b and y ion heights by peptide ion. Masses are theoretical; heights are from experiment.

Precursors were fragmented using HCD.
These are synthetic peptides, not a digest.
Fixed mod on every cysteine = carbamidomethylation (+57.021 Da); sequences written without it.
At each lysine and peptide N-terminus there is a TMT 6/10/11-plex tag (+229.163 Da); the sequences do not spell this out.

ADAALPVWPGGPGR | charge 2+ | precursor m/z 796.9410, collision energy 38
175.12 : 13.0 y1
301.21 : 25.0 b1
329.19 : 9.0 y3
386.21 : 8.0 y4
416.23 : 85.0 b2
443.24 : 4.0 y5
487.27 : 44.0 b3
540.29 : 45.0 y6
558.31 : 100.0 b4
671.39 : 80.0 b5
726.37 : 11.0 y7
768.45 : 11.0 b6
825.44 : 4.0 y8
867.51 : 24.0 b7
922.49 : 57.0 y9
1035.57 : 11.0 y10
1053.59 : 5.0 b8
1106.61 : 9.0 y11
1177.65 : 28.0 y12
1292.67 : 8.0 y13

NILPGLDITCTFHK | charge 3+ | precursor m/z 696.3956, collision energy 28
257.17 : 38.0 y2 2+
330.71 : 19.0 y3 2+
344.21 : 6.0 b1
376.28 : 62.0 y1
381.23 : 19.0 y4 2+
457.30 : 19.0 b2
461.24 : 27.0 y5 2+
511.77 : 39.0 y6 2+
513.33 : 100.0 y2
568.31 : 41.0 y7 2+
570.38 : 92.0 b3
625.82 : 9.0 y8 2+
660.40 : 50.0 y3
724.46 : 10.0 b5
759.40 : 35.0 y11 2+
761.45 : 32.0 y4
815.94 : 11.0 y12 2+
837.54 : 14.0 b6
856.46 : 17.0 b13 2+
921.48 : 30.0 y5
952.57 : 67.0 b7
1022.53 : 28.0 y6
1065.65 : 19.0 b8
1166.70 : 13.0 b9
1250.64 : 3.0 y8

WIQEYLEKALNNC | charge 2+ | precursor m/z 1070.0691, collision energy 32
293.09 : 9.0 y2
416.25 : 79.0 b1
529.33 : 49.0 b2
657.39 : 35.0 b3
774.94 : 67.0 b8 2+
786.43 : 42.0 b4
810.46 : 100.0 b9 2+
867.01 : 74.0 b10 2+
924.03 : 68.0 b11 2+
948.51 : 35.0 y6
949.50 : 47.0 b5
981.05 : 78.0 b12 2+
1062.58 : 21.0 b6
1077.56 : 23.0 y7
1190.64 : 16.0 y8
1191.62 : 28.0 b7
1353.70 : 23.0 y9
1482.75 : 11.0 y10

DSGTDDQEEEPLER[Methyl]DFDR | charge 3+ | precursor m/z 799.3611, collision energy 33
175.12 : 100.0 y1
290.15 : 2.0 y2
345.20 : 20.0 b1
361.68 : 28.0 y5 2+
426.20 : 2.0 y6 2+
432.23 : 8.0 b2
437.21 : 60.0 y3
489.25 : 5.0 b3
531.27 : 87.0 y8 2+
552.24 : 9.0 y4
590.30 : 12.0 b4
595.79 : 39.0 y9 2+
660.31 : 19.0 y10 2+
705.33 : 48.0 b5
722.36 : 3.0 y5
724.84 : 4.0 y11 2+
788.87 : 84.0 y12 2+
820.35 : 74.0 b6
846.38 : 46.0 y13 2+
903.89 : 3.0 y14 2+
922.92 : 4.0 b14 2+
948.41 : 15.0 b7
980.43 : 52.0 b15 2+
982.93 : 5.0 y16 2+
1026.44 : 22.0 y17 2+
1061.54 : 1.0 y8
1077.45 : 17.0 b8
1111.48 : 67.0 b17 2+
1206.50 : 14.0 b9
1335.54 : 19.0 b10
1674.72 : 3.0 b13

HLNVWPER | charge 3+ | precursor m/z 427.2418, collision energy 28
175.12 : 42.0 y1
184.12 : 4.0 b1 2+
201.11 : 6.0 y3 2+
240.66 : 5.0 b2 2+
294.15 : 1.0 y4 2+
297.68 : 75.0 b3 2+
304.16 : 6.0 y2
347.22 : 9.0 b4 2+
367.23 : 51.0 b1
401.21 : 100.0 y3
440.26 : 2.0 b5 2+
480.31 : 20.0 b2
587.29 : 38.0 y4
594.36 : 46.0 b3
686.36 : 13.0 y5
693.42 : 27.0 b4
800.40 : 6.0 y6

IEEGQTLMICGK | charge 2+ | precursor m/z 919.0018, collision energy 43
343.25 : 98.0 b1
376.28 : 45.0 y1
433.30 : 62.0 y2
472.30 : 100.0 b2
593.33 : 91.0 y3
601.34 : 57.0 b3
658.36 : 36.0 b4
706.41 : 40.0 y4
786.42 : 66.0 b5
837.45 : 31.0 y5
887.47 : 60.0 b6
950.54 : 10.0 y6
1000.55 : 35.0 b7
1051.58 : 6.0 y7
1131.59 : 19.0 b8
1236.66 : 4.0 y9
1244.68 : 3.0 b9

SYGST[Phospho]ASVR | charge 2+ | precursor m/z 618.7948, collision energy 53
175.12 : 100.0 y1
274.19 : 15.0 y2
317.20 : 48.0 b1
361.22 : 8.0 y3
432.26 : 10.0 y4
480.27 : 32.0 b2
537.29 : 47.0 b3
624.32 : 8.0 b4

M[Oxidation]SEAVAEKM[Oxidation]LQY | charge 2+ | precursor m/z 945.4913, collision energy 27
377.21 : 25.0 b1
464.24 : 10.9 b2
593.28 : 29.7 b3
660.87 : 15.6 b8 2+
664.32 : 20.3 b4
734.38 : 32.8 b9 2+
763.39 : 34.4 b5
834.42 : 21.9 b6
854.95 : 100.0 b11 2+
927.52 : 34.4 y5
963.47 : 25.0 b7
1056.56 : 21.9 y6
1127.60 : 50.0 y7
1226.67 : 15.6 y8
1297.70 : 31.2 y9
1426.74 : 18.8 y10
1513.78 : 40.6 y11

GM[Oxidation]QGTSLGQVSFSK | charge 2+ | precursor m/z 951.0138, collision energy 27
287.19 : 27.6 b1
376.28 : 90.8 y1
434.23 : 19.7 b2
463.31 : 89.5 y2
562.29 : 25.0 b3
610.38 : 51.3 y3
619.31 : 13.2 b4
697.41 : 100.0 y4
720.35 : 19.7 b5
796.48 : 44.7 y5
807.39 : 25.0 b6
924.54 : 18.4 y6
977.49 : 14.5 b8
981.56 : 69.7 y7
1094.64 : 11.8 y8
1105.55 : 18.4 b9
1181.67 : 21.1 y9
1204.62 : 14.5 b10
1291.65 : 11.8 b11
1339.74 : 17.1 y11

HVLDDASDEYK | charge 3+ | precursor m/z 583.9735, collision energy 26
233.65 : 2.0 b2 2+
270.17 : 5.0 y2 2+
290.19 : 5.0 b3 2+
334.69 : 2.0 y3 2+
347.71 : 16.0 b4 2+
367.23 : 8.0 b1
376.28 : 100.0 y1
392.21 : 2.0 y4 2+
405.22 : 77.0 b5 2+
435.72 : 4.0 y5 2+
440.74 : 60.0 b6 2+
466.30 : 14.0 b2
484.26 : 23.0 b7 2+
539.34 : 91.0 y2
541.77 : 61.0 b8 2+
579.38 : 12.0 b3
606.29 : 33.0 b9 2+
668.38 : 35.0 y3
687.82 : 5.0 b10 2+
694.41 : 10.0 b4
783.41 : 38.0 y4
809.44 : 20.0 b5
870.44 : 28.0 y5
880.47 : 26.0 b6
941.48 : 3.0 y6
967.50 : 13.0 b7
1082.53 : 10.0 b8
1171.53 : 2.0 y8
1211.57 : 9.0 b9